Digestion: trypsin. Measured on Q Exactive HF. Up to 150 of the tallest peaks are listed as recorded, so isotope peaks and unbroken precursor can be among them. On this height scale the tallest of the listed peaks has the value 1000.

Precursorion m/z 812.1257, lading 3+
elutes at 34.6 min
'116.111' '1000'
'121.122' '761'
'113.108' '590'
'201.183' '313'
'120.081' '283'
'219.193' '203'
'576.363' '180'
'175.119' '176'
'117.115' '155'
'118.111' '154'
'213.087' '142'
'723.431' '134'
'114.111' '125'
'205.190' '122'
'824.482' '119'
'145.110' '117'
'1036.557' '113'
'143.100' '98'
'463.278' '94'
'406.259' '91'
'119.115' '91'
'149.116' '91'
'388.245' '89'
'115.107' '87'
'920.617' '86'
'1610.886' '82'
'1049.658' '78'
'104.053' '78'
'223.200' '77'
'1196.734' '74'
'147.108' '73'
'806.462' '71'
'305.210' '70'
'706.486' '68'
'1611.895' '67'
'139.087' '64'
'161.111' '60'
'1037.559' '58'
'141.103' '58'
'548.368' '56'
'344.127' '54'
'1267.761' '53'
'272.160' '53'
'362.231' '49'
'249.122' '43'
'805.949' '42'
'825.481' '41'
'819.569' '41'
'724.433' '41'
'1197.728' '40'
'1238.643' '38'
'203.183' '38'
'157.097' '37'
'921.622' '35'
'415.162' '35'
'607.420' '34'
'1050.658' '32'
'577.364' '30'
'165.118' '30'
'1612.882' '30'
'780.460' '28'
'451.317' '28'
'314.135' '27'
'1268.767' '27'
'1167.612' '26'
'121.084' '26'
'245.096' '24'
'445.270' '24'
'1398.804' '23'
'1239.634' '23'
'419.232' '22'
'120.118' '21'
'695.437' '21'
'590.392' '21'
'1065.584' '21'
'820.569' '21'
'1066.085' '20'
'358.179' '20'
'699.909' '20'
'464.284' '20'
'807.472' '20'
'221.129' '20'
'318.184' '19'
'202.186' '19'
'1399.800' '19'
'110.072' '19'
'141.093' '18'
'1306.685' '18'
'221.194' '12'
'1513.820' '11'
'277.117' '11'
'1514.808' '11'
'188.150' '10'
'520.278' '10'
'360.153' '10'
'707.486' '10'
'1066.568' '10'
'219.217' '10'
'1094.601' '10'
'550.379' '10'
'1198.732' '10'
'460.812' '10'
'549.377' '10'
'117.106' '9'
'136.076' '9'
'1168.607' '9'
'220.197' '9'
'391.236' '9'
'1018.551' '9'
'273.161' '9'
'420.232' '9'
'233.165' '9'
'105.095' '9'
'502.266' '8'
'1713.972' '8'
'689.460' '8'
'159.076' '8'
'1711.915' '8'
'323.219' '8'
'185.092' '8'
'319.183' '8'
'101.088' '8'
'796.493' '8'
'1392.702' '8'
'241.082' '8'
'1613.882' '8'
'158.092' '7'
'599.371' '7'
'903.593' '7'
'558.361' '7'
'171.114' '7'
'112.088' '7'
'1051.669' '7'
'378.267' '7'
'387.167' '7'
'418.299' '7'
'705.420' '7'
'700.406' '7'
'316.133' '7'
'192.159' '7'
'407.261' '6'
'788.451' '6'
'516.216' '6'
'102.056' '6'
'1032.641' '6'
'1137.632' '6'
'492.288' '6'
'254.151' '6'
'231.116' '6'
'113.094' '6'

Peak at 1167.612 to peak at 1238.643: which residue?
The residue mass of alanine (A) is 71.037, which matches the gap of 71.031.

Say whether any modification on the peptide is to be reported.
Yes. Modification entry: an iTRAQ 8-plex tag on the N-terminus and an iTRAQ 8-plex tag on K15.

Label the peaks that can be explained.
175.119 = y1 +R, 607.420 = y2 +K(itraq8), 706.486 = y3 +V, 819.569 = y4 +I, 920.617 = y5 +T, 460.812 = y5 2+, 1049.658 = y6 +E, 1196.734 = y7 +F, 1267.761 = y8 +A, 1398.804 = y9 +M, 699.909 = y9 2+, 1513.820 = y10 +D, 1610.886 = y11 +P, 805.949 = y11 2+, 1711.915 = y12 +T, 406.259 = b1 +(itraq8)-T, 463.278 = b2 +G, 576.363 = b3 +L, 723.431 = b4 +F, 824.482 = b5 +T, 1036.557 = b7 +PD, 1167.612 = b8 +M, 1238.643 = b9 +A, 158.092 = y1-NH3, 590.392 = y2-NH3, 689.460 = y3-NH3, 903.593 = y5-NH3, 1032.641 = y6-NH3, 445.270 = b2-H2O, 558.361 = b3-H2O, 705.420 = b4-H2O, 1018.551 = b7-H2O, 378.267 = a1, 548.368 = a3, 695.437 = a4, 171.114 = internal GL, 185.092 = internal PD-CO, 213.087 = internal PD, 221.129 = internal FT-CO, 249.122 = internal FT, 277.117 = internal FE, 314.135 = internal TPD, 344.127 = internal PDM, 415.162 = internal PDMA, 102.056 = immonium E, 104.053 = immonium M, 112.088 = immonium R-NH3, 305.210 = tag ion, 113.108 = tag reporter, 114.111 = tag reporter, 115.107 = tag reporter, 116.111 = tag reporter, 117.106 = tag reporter, 117.115 = tag reporter, 118.111 = tag reporter, 119.115 = tag reporter, 120.118 = tag reporter, 121.122 = tag reporter, 407.261 = b1 13C, 464.284 = b2 13C, 549.377 = a3 13C, 577.364 = b3 13C, 700.406 = y9 2+ 13C, 707.486 = y3 13C, 724.433 = b4 13C, 820.569 = y4 13C, 825.481 = b5 13C, 921.622 = y5 13C, 1037.559 = b7 13C, 1050.658 = y6 13C, 1051.669 = y6 13C2, 1168.607 = b8 13C, 1197.728 = y7 13C, 1198.732 = y7 13C2, 1268.767 = y8 13C, 1399.800 = y9 13C, 1611.895 = y11 13C

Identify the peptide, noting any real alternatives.
(itraq8)-TGLFTPDMAFETIVK(itraq8)R (prob. 0.99)

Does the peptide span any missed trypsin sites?
Missed after K15; count 1.